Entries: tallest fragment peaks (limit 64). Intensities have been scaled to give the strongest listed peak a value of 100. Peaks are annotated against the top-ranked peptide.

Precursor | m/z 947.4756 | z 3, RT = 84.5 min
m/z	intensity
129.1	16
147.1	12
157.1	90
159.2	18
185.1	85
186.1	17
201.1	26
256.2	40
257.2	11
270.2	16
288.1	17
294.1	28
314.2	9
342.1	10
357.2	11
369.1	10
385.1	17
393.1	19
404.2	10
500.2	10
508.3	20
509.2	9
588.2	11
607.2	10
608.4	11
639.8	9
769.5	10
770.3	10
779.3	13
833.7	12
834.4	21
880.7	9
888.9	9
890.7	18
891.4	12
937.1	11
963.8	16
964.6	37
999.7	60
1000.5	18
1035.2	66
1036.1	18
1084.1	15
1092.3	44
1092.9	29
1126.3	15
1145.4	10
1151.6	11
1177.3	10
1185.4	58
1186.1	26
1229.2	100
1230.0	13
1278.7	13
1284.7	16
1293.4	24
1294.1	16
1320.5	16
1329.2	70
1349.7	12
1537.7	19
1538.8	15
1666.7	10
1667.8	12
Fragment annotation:
129.1: y1-H2O
147.1: y1
157.1: a2
159.2: W immonium
185.1: b2
256.2: b3
294.1: y2
385.1: b4
393.1: y3
508.3: y4
509.2: y4 isotope
607.2: y5
639.8: y11++
769.5: y14++
779.3: y7
833.7: y15++
890.7: y16++
963.8: y17++
999.7: y18++
1035.2: y19++
1092.3: y20++
1185.4: y21++
1278.7: y11
1293.4: y23++
1349.7: y12
1537.7: y14
1538.8: y14 isotope
1666.7: y15
1667.8: y15 isotope
Candidates: {"ALAESWNAAFLESTAKENQTAVDVFK": "99%"}
Modified residues: none
Formula: C127H194N32O42
Calculated monoisotopic mass: 2839.4028 Da
Share of listed intensity explained: 54%
Backbone bonds with an ion: 19 of 25
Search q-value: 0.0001
From protein: GTP-binding protein Rheb (rheb.S, A0A1L8FQH6)
Residues: 136-161
Observed mass: 2839.405 Da
Stretches of unproven order: A1-L2, S13-T14, K16-Q19, T20-A21

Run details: Organism: Xenopus laevis. Digestion of the proteins employed trypsin. For these measurements the instrument was Orbitrap Fusion and fragmentation was done by HCD. Expect fragment mass errors of up to 0.5 m/z.